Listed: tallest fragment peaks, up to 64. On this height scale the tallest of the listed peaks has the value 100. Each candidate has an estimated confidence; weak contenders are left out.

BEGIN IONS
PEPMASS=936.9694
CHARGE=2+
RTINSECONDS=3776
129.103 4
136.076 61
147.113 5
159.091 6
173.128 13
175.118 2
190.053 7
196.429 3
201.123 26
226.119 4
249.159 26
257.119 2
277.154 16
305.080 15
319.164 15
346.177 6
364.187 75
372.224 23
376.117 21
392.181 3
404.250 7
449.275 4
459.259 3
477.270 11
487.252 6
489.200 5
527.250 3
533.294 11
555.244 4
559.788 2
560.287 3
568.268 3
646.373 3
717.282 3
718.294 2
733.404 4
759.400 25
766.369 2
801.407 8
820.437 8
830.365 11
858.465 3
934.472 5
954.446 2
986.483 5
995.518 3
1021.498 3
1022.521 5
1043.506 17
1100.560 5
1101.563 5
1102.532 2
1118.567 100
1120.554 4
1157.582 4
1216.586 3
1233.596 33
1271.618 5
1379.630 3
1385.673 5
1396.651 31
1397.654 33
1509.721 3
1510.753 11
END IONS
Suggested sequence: SLYIYDPSNSSIEGSIK
Match confidence: high, 99%
Alternatives: none found
Modified residues: none | Calculated monoisotopic mass: 1871.9153 Da | Cleavages seen: 13 of 16 | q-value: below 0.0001 | Species: Sordaria macrospora | Observed mass: 1871.924 Da
Peak assignments: y1 = 147.113 | y4 = 404.250 | y5 = 533.294 | y6 = 646.373 | y7 = 733.404 | y8 = 820.437 | y9 = 934.472 | y10 = 1021.498 | y11 = 1118.567 | y11++ = 559.788 | y12 = 1233.596 | y13 = 1396.651 | y14 = 1509.721 | b2 = 201.123 | b3 = 364.187 | b4 = 477.270 | y1-H2O = 129.103 | y11-H2O = 1100.560 | y12-NH3 = 1216.586 | y13-NH3 = 1379.630 | b3-H2O = 346.177 | b4-H2O = 459.259 | a2 = 173.128 | a4 = 449.275 | internal-LY-CO = 249.159 | internal-LY = 277.154 | internal-IYD = 392.181 | internal-YIYD = 555.244 | Imm-Y = 136.076 | y11-H2O iso1 = 1101.563 | y13 iso1 = 1397.654

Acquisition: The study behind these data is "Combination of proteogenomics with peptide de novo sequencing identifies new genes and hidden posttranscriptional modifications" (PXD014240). Sampled organism(s): Sordaria macrospora. Conditions of this sample: strain: R19027 (wild type); genotype: wild type; genome: PRJNA391581; material: mycelium; time: 7 days; medium: BMM liquid medium; method: trypsin digestion, pH 8. Peptides were produced with trypsin as the protease.